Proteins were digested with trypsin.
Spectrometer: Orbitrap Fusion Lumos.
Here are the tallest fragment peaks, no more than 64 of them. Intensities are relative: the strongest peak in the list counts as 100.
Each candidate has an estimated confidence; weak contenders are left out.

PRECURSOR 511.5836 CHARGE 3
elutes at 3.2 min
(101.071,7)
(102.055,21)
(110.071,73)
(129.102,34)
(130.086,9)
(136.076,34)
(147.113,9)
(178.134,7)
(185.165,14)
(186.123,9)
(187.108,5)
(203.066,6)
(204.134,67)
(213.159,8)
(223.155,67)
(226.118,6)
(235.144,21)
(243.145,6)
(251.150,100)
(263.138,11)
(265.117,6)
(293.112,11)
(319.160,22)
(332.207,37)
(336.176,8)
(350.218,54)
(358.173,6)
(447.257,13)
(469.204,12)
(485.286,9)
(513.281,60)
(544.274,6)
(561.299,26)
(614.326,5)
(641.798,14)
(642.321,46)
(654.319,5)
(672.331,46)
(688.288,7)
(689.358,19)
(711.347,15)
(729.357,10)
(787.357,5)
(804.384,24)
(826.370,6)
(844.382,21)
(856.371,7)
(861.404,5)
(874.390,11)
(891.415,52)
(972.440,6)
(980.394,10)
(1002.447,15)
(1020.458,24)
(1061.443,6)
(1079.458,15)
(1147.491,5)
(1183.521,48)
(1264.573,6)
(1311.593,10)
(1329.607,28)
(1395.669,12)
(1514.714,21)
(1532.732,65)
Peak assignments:
y1 +K 147.11
y2 +G 204.13
y3 +D 319.16
y4 +K 447.26
y5 +N 561.30
y6 +Q 689.36
y7 +D 804.38
y8 +S 891.42
y9 +E 1020.46
y10 +Y 1183.52
y11++ +V 641.80
y12 +L 1395.67
b2 +HL 251.15
b3 +V 350.22
b4 +Y 513.28
b5 +E 642.32
b6 +S 729.36
b7 +D 844.38
b8 +Q 972.44
b11 +NKD 1329.61
y1-H2O 129.10
y1-NH3 130.09
y2-H2O 186.12
y2-NH3 187.11
y5-NH3 544.27
y6-NH3 672.33
y6-H2O++ 336.18
y7-NH3 787.36
y8-NH3 874.39
y9-H2O 1002.45
y11-H2O 1264.57
b3-H2O 332.21
b6-H2O 711.35
b7-H2O 826.37
b11-H2O 1311.59
a2 223.16
a4 485.29
a5 614.33
precursor 1532.73
internal-LV-CO 185.17
internal-SD 203.07
internal-LV 213.16
internal-VY-CO 235.14
internal-NK 243.15
internal-VY 263.14
internal-YE-CO 265.12
internal-YE 293.11
internal-NKD 358.17
immonium Q 101.07
immonium E 102.06
immonium H 110.07
immonium Y 136.08
Interpretation: HLVYESDQNKDGK
Est. probability: 99%
Modified residues: none; Mass error: +1.5 ppm; Matched intensity: 92%; Bond coverage: 12 of 12; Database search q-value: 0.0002; Precursor neutral mass: 1531.729 Da; Order not shown by the fragments: none